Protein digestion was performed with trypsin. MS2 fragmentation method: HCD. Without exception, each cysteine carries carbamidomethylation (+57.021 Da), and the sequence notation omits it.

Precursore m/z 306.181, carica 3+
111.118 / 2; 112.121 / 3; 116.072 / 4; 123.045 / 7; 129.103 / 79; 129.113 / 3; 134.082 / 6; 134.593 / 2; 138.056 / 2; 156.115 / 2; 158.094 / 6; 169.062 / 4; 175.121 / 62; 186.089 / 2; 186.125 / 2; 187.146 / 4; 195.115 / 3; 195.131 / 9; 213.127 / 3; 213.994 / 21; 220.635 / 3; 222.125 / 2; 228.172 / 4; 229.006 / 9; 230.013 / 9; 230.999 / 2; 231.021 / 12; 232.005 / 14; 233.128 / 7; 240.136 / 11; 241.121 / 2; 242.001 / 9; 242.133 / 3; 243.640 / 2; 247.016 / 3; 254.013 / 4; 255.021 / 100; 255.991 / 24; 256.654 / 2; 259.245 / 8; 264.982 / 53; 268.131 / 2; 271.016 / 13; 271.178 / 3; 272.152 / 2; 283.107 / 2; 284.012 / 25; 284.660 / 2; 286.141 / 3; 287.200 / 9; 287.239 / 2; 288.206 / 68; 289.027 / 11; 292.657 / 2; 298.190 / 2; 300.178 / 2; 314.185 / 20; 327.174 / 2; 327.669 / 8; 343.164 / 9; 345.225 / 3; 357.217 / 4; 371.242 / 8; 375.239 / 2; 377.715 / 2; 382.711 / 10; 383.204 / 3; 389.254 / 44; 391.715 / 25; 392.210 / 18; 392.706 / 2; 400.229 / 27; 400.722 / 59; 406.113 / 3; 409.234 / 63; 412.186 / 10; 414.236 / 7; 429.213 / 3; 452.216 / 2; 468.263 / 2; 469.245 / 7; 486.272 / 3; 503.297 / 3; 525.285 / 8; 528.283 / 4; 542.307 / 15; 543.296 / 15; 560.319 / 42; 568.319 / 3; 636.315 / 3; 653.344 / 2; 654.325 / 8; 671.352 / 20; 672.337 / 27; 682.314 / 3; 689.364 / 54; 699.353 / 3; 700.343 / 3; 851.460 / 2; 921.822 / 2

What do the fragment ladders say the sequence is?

The precursor sits at m/z 306.181 with charge 3+, so the neutral mass is 915.521 Da.

The y-ion series, read from the C-terminus, with a start of 19.018 (water plus a proton):
y1 175.121: +156.103 = R
y2 288.206: +113.085 = L/I
y3 389.254: +101.048 = T
y4 503.297: +114.043 = N
y5 560.319: +57.022 = G
y6 689.364: +129.045 = E
MH+ - last y ion: 227.16 = a gap that could be K + V

b series read N-terminus first; origin at a proton (1.007):
b2 228.172: +227.165 = a gap that could be K + V
b3 357.217: +129.045 = E
b4 414.236: +57.019 = G
b5 528.283: +114.047 = N
What is left from the last b ion to MH+ less water: 370.23 = a stretch of undetermined residues

From these steps alone: [227.165 Da]EGNTLR. L stands for leucine or isoleucine, which have the same mass.

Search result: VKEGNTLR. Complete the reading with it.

VK accounts for the 227.165 gap (calc. 227.163).
The whole peptide comes to 915.514 Da, against 915.521 measured.

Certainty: secure, 99%
Peak identities:
  288.206 y2
  409.234 y7^2+
  175.121 y1
  400.722 y7-NH3^2+
  689.364 y6
  389.254 y3
  560.319 y5
  400.229 y7-H2O^2+
  672.337 y6-NH3
  671.352 y6-H2O
  542.307 y5-H2O
  543.296 y5-NH3
  195.131 y3^2+
  371.242 y3-H2O
  414.236 b4
  158.094 y1-NH3
  228.172 b2
  528.283 b5
  357.217 b3
  271.178 y2-NH3
  429.213 internal-KEGN
  503.297 y4
  129.113 immonium R
  486.272 y4-NH3
  186.125 y3-H2O^2+
  272.152 y5-NH3^2+
  243.640 y4-NH3^2+
  300.178 parent-H2O^3+